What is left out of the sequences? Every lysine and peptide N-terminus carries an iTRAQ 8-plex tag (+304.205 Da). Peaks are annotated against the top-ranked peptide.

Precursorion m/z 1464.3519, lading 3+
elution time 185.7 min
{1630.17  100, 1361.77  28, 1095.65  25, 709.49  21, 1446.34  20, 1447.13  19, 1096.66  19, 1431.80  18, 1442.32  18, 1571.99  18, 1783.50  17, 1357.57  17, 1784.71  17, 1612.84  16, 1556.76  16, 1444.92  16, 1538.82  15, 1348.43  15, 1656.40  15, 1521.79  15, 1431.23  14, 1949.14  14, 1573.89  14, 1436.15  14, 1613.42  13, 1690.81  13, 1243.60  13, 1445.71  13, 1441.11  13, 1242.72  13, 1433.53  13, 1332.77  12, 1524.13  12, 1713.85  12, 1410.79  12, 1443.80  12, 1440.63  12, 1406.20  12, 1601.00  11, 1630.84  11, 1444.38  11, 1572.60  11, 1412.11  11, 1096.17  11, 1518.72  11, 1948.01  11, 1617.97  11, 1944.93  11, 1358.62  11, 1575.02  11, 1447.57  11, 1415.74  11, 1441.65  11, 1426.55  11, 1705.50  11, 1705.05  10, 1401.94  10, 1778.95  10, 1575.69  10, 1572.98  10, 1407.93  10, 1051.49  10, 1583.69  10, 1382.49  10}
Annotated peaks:
y9 1095.65
y10 +F 1242.72
y11 +D 1357.57
y13 +TI 1571.99
y19^2+ 1051.49
y29^2+ 1630.84
b11 1444.92
b15 1948.01
b23^2+ 1382.49
b27^2+ 1575.69
y11 iso1 1358.62
b15 iso1 1949.14
Interpretation: SLGQNPTEAELQDM[+15.9949]INEVDADGN[+0.9840]GTIDFPEFLTMMAR (confidence 30%) / SLGQN[+0.9840]PTEAELQDM[+15.9949]INEVDADGNGTIDFPEFLTMMAR (confidence 5%) / SLGQNPTEAELQDM[+15.9949]INEVDADGNGTIDFPEFLTMMAR selected as M+1 (confidence 5%) / other (confidence 60%)

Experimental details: Derived from Mus musculus. Transcardiac 2% formaldehyde perfusion crosslinking; brain lysate immunoprecipitation with anti-PrP Fab (HuM-D18) beads; acid elution, TCEP reduction, 4-vinylpyridine alkylation, trypsin digestion, iTRAQ 8-plex labelling, C18 cleanup; LC-MS/MS on Orbitrap Fusion. The sample: material: brain; treatment: in vivo formaldehyde crosslinking (transcardiac perfusion); extract: anti-PrP immunoprecipitation eluate (HuM-D18 Fab), tryptic peptides. Proteins were digested with trypsin. MS instrument: Orbitrap Fusion | fragmentation: CID. Fragment tolerance: 0.5 m/z.